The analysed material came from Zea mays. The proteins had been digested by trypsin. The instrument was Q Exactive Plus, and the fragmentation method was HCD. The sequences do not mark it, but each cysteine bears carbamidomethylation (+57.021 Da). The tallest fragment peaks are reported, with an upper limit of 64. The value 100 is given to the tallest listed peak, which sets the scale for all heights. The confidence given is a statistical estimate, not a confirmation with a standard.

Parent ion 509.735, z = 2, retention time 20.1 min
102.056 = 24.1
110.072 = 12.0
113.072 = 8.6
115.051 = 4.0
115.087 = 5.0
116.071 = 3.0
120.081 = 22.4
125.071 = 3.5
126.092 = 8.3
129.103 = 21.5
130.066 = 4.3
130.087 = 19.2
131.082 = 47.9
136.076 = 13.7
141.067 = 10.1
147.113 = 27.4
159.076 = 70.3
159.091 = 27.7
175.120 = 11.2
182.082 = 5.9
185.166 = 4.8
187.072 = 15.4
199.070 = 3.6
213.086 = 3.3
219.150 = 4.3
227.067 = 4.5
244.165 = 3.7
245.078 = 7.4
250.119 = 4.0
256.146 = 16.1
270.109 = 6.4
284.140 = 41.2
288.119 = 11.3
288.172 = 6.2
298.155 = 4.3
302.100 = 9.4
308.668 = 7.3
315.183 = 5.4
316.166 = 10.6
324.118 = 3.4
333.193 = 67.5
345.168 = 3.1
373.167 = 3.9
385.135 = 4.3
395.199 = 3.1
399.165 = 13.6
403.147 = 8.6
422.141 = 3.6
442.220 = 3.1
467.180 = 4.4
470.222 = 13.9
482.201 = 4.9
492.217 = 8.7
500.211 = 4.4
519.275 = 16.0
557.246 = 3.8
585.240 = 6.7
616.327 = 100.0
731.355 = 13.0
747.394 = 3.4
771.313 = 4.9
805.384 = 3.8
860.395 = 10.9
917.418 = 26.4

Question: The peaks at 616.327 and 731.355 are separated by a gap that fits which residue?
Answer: They sit 115.028 apart, and that matches aspartate (D) (residue mass 115.027).

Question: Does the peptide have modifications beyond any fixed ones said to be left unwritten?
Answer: None to report.

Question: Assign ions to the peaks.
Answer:
mz,ion
102.056,imm. E
129.103,y1-H2O
130.087,y1-NH3
131.082,a2
141.067,b2-H2O
147.113,y1
159.076,b2
159.091,imm. W
187.072,internal GE
213.086,internal DP
227.067,internal ED-H2O
245.078,internal ED
256.146,internal PW-CO
270.109,b3-H2O
284.140,internal PW
288.119,b3
302.100,internal GED
308.668,y4^2
315.183,y2-H2O
316.166,y2-NH3
333.193,y2
345.168,internal WW-CO
373.167,internal WW
385.135,b4-H2O
399.165,internal DPW
403.147,b4
470.222,internal PWW
519.275,y3
585.240,internal DPWW
616.327,y4
731.355,y5
860.395,y6
917.418,y7

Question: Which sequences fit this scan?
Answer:
  TGEDPWWK	0.99

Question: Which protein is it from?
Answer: Cytochrome b6-f complex iron-sulfur subunit, chloroplastic (Zm00014a_013218, A0A3L6EG72), residues 218 to 225; number of other genes with the same peptide: 3.